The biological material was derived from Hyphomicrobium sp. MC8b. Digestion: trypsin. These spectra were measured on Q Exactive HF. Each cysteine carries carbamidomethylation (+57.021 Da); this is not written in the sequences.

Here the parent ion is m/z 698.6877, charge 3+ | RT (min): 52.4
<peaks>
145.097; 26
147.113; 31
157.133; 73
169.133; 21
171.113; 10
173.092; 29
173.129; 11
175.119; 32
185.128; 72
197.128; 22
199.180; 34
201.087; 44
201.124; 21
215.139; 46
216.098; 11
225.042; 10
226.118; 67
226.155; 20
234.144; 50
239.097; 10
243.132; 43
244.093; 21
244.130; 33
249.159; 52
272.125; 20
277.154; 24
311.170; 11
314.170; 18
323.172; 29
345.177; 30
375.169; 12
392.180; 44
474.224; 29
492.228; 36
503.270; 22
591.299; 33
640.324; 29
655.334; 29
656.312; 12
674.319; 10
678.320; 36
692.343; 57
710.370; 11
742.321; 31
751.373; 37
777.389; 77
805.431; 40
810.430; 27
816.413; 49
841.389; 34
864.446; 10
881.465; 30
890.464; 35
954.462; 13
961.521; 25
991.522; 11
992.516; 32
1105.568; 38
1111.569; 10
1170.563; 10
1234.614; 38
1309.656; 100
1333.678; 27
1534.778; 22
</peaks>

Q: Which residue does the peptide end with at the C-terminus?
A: Arginine (R)

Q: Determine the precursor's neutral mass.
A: First m/z − 1.00728, then × 3: 2093.041 Da.

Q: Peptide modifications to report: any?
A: No modification to report.

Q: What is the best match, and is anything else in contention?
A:
* LYDAPPQPTTEAGIHAAWR - 99%

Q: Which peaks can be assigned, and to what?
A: {"y1": 175.119, "a2": 249.159, "b2": 277.154, "int PPQ": 323.172, "b3": 392.180, "y4": 503.270, "y5": 640.324, "y12(2+)": 655.334, "y13-18(2+)": 710.370, "y7": 810.430, "y15(2+)": 816.413, "y8-17": 864.446, "y8": 881.465, "y9-18": 992.516, "y10": 1111.569, "y12": 1309.656, "y14": 1534.778}